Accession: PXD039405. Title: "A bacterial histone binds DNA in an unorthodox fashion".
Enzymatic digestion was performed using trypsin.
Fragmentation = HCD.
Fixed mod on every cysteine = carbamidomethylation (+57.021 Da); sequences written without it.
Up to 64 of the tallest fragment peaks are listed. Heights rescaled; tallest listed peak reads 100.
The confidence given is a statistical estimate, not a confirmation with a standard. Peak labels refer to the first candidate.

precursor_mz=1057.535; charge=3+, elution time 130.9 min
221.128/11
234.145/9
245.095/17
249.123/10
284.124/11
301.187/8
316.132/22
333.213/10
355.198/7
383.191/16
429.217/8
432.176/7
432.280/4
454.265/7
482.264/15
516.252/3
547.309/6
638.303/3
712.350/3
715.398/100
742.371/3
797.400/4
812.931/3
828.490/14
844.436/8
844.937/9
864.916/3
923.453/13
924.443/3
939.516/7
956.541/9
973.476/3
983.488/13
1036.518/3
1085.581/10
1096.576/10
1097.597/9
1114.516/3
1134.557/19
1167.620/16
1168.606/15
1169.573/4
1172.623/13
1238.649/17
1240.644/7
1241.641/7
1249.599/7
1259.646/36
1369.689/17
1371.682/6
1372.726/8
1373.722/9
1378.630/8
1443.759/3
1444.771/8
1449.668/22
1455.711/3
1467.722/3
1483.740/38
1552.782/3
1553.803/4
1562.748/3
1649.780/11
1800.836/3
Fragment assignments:
234.145,y2
333.213,y3
432.280,y4
547.309,y5
715.398,y7
828.490,y8
956.541,y9
1085.581,y10
1172.623,y11
1259.646,y12
1372.726,y13
1443.759,y14
844.436,y16 2+
249.123,b2
983.488,b9
1096.576,b10
1167.620,b11
1238.649,b12
1369.689,b13
1483.740,b14
742.371,b14 2+
939.516,y9-NH3
1241.641,y12-H2O
221.128,a2
245.095,internal PM[Oxidation]
284.124,internal PAD
316.132,internal PM[Oxidation]A
383.191,internal PADV
429.217,internal PM[Oxidation]AI
432.176,internal SSEQ
482.264,internal PADVV
844.937,y16 2+ 13C
1373.722,y13 13C
Likeliest peptide: TFAQDVALHIAAMNPM[Oxidation]AISSEQIPADVVSK [0.99]
Mods: oxidation on M16
Calculated mass: 3169.5788 Da
Share of listed intensity explained: 71%
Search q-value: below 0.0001
Order not shown by the fragments: T1-F2, A3-H9, P15-M16, P24-A25, S29-K30